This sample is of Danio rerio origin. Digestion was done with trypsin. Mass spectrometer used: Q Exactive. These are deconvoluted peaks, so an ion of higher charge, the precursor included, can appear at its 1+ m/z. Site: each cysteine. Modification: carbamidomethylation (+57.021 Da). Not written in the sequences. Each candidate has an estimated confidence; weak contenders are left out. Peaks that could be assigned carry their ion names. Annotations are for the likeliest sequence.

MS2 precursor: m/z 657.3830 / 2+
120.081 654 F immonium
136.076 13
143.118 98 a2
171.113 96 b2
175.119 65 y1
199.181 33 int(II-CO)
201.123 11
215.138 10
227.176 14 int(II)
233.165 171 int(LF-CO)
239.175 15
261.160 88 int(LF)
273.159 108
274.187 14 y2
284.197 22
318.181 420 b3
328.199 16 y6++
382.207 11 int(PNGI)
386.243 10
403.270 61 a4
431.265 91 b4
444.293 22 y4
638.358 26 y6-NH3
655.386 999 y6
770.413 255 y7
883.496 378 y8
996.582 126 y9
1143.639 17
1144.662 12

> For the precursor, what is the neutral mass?
The expression (m/z − 1.00728) × 2 evaluates to 1312.751 Da.

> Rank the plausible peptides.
{"GLFIIDPNGIVR": "99%"}

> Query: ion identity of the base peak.
At m/z 655.386: y6, corresponding to the last 6 residues (PNGIVR), charge 1+.

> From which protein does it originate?
Thioredoxin-dependent peroxide reductase, mitochondrial (prdx3, Q5BJB9), residues 180 to 191.

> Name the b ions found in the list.
b2, b3 and b4.